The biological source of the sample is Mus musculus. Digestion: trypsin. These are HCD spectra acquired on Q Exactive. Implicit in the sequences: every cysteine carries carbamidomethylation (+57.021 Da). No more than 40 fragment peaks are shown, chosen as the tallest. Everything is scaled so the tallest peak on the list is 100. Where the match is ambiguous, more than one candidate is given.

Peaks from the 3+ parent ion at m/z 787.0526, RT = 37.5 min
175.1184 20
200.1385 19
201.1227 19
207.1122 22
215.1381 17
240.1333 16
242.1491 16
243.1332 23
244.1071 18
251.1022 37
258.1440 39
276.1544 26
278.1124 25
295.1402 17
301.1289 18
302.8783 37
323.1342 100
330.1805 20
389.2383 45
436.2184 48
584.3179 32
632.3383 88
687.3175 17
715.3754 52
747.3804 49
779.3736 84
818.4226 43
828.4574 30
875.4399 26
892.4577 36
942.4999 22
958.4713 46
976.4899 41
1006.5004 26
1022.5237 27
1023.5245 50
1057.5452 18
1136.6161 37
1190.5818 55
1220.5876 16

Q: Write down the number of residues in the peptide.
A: Residue count: 20.

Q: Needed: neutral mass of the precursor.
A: It is 2358.136 Da, since (m/z − 1.00728) × 3 gives that value.

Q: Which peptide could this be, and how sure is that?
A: FSLVHYAGTVDYNIM[Oxidation]GWLEK
Confidence in the match: 0.99
Not ruled out: nothing close

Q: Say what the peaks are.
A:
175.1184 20 n/a
200.1385 19 n/a
201.1227 19 internal-SL
207.1122 22 a(2)
215.1381 17 internal-LE-CO
240.1333 16 n/a
242.1491 16 n/a
243.1332 23 internal-LE
244.1071 18 internal-GW
251.1022 37 n/a
258.1440 39 y(2)-H2O
276.1544 26 y(2)
278.1124 25 internal-YN
295.1402 17 n/a
301.1289 18 internal-HY
302.8783 37 n/a
323.1342 100 n/a
330.1805 20 b(3)-H2O
389.2383 45 y(3)
436.2184 48 n/a
584.3179 32 b(5)
632.3383 88 y(5)
687.3175 17 n/a
715.3754 52 y(6)-CH4SO
747.3804 49 b(6)
779.3736 84 y(6)
818.4226 43 b(7)
828.4574 30 y(7)-CH4SO
875.4399 26 b(8)
892.4577 36 y(7)
942.4999 22 y(8)-CH4SO
958.4713 46 b(9)-H2O
976.4899 41 b(9)
1006.5004 26 y(8)
1022.5237 27 n/a
1023.5245 50 n/a
1057.5452 18 b(10)-H2O
1136.6161 37 n/a
1190.5818 55 b(11)
1220.5876 16 y(10)-CH4SO

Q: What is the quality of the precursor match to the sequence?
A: +0.2 ppm, based on a calculated m/z of 787.0524.

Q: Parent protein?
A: Myosin-6 (Myh6, Q02566), residues 578 to 597.

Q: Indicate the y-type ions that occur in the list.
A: y2, y3, y5, y6, y7 and y8.

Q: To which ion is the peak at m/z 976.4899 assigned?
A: m/z: 976.4899 | Ion: b(9) | Description: the first 9 residues (FSLVHYAGT), charge 1+